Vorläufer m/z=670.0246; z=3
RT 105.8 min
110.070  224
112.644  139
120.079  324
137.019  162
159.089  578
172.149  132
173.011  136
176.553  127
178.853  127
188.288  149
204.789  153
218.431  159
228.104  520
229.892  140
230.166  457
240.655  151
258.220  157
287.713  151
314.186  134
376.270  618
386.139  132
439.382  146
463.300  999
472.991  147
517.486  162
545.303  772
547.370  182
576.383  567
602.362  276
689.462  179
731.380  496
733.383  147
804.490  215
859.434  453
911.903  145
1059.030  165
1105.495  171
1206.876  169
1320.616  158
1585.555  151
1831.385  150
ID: [TMT6plex]-SLDWQMDVDLLSK[TMT6plex]
Assignment confidence: 99%
Molecular formula: C84[13C]8H148N18[15N]2O27S | Theoretical neutral mass: 2007.0753 Da | Intensity explained: 51% | Backbone bonds with an ion: 9 of 12 | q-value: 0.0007 | From protein: 26S proteasome non-ATPase regulatory subunit 6 (Psmd6, Q99JI4) | Residues: 60-72 | Taxon: Mus musculus | Measured neutral mass: 2007.052 Da | Order taken from the database: S1-D3, M6-D7
Ions assigned: 159.09 immonium W | 230.17 intact tag | 376.27 y1 | 463.30 y2 | 545.30 b3 | 576.38 y3 | 689.46 y4 | 731.38 b4 | 804.49 y5 | 859.43 b5 | 1105.50 b7

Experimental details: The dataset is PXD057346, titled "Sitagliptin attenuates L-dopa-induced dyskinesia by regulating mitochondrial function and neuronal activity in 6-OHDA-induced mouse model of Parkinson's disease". This one is from Mus musculus. The sample: run type: fraction series; material: striatum; mixed conditions: vehicle + L-dopa and sitagliptin + L-dopa; fraction: fraction 07. Digest: trypsin. Which instrument and fragmentation? Orbitrap Exploris 240 and HCD.